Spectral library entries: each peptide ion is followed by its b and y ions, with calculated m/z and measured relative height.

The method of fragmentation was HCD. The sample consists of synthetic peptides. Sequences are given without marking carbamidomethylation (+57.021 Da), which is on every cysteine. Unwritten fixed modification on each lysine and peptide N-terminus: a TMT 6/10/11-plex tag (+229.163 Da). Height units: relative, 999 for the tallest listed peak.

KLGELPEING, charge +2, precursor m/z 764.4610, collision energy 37
190.082	122	y2
303.166	49	y3
500.334	731	b5 2+
529.262	61	y5
548.860	280	b6 2+
587.428	207	b1
613.381	999	b7 2+
669.924	73	b8 2+
700.512	73	b2
726.945	24	b9 2+
757.534	73	b3
886.576	427	b4
999.660	195	b5
1225.756	73	b7

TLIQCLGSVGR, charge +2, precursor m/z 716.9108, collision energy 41
175.119	500	y1
232.140	200	y2
331.218	989	b1
418.241	90	y4
444.302	999	b2
475.262	250	y5
557.386	759	b3
588.346	190	y6
685.445	689	b4
748.377	270	y7
845.475	430	b5
876.436	350	y8
958.559	100	b6
989.520	360	y9
1015.581	130	b7
1102.613	410	b8

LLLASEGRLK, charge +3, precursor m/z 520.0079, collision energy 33
245.184	10	y2 2+
343.254	130	b1
351.745	999	y4 2+
376.276	230	y1
416.266	10	y5 2+
456.338	120	b2
459.782	20	y6 2+
489.360	250	y2
495.301	60	y7 2+
535.332	210	b8 2+
551.843	110	y8 2+
569.422	130	b3
591.874	30	b9 2+
608.385	240	y9 2+
640.460	140	b4
727.492	70	b5
856.534	150	b6
913.556	10	b7